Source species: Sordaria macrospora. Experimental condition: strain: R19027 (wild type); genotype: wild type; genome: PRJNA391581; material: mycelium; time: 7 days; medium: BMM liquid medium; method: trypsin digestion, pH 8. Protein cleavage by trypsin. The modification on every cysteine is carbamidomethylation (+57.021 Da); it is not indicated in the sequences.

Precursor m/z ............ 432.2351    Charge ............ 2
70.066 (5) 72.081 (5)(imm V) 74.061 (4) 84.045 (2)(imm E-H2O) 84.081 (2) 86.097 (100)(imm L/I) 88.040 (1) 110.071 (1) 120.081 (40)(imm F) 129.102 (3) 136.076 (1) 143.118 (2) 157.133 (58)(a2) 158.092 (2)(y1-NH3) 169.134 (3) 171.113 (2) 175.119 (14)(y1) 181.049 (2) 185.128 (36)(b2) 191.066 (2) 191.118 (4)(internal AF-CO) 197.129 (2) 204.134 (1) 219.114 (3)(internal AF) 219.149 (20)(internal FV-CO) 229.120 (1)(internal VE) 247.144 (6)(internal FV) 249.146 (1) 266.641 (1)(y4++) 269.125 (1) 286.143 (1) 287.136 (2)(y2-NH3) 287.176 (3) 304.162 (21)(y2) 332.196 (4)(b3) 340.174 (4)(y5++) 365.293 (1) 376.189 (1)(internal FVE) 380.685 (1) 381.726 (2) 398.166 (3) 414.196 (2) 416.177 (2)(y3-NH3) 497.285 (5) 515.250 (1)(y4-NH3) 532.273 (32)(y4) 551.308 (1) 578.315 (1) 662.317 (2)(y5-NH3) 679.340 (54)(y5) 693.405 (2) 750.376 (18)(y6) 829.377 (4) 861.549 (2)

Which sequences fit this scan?
LAFVEER - 98%

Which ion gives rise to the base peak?
m/z 86.097 represents imm L/I, namely the immonium ion of leucine or isoleucine.